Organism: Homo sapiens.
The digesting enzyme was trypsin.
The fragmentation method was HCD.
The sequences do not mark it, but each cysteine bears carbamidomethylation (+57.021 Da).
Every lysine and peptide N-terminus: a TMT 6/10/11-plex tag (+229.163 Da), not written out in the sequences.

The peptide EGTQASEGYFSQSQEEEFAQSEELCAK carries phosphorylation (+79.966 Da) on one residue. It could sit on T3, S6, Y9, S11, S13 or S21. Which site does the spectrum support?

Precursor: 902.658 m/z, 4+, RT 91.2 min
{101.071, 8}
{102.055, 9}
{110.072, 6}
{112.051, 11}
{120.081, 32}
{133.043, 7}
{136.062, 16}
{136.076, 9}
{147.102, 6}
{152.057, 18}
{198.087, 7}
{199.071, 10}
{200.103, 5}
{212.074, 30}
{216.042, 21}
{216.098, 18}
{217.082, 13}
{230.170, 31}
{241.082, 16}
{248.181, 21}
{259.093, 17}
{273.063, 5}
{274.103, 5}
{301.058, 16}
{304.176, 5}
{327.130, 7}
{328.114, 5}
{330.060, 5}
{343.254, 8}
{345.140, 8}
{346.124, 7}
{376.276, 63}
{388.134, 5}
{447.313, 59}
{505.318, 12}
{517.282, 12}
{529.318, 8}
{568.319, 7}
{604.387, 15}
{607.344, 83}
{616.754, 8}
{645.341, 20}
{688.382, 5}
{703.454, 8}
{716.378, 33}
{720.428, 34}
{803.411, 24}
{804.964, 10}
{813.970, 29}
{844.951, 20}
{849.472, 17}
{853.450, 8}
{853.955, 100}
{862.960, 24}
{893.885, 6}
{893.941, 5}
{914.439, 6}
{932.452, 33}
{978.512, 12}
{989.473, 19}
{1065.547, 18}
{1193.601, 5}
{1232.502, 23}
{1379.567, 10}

On the basis of b9 at 1232.502 and b10 at 1379.567, the site that fits is Y9, not S11. The fragment evidence, b6 at 803.411, b7 at 932.452 and b8 at 989.473, agrees with Y9 but not with S6. Y9, not S13, is consistent with b9 at 1232.502 and b10 at 1379.567. So it is Y9: EGTQASEGY[+79.9663]FSQSQEEEFAQSEELCAK.

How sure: firm, 99%
Fragment matches: 101.071 Imm-Q, 102.055 Imm-E, 120.081 Imm-F, 133.043 Imm-C(cam), 136.076 Imm-Y, 198.087 int. SQ-H2O, 199.071 int. SE-H2O, 200.103 int. QA, 216.042 Imm-Y(ph), 216.098 int. SQ, 217.082 int. SE, 230.170 tag ion, 241.082 int. EE-H2O, 259.093 int. EE, 273.063 int. GY[+79.9663]-CO, 274.103 int. SEG, 301.058 int. GY[+79.9663], 304.176 y3^2, 327.130 int. SQE-H2O, 328.114 int. SEE-H2O, 345.140 int. SQE, 346.124 int. SEE, 376.276 y1, 388.134 int. EEE, 447.313 y2, 517.282 b3, 607.344 y3, 645.341 b4, 688.382 a5, 716.378 b5, 720.428 y4, 803.411 b6, 849.472 y5, 914.439 b7-H2O, 932.452 b7, 978.512 y6, 989.473 b8, 1065.547 y7, 1193.601 y8, 1232.502 b9, 1379.567 b10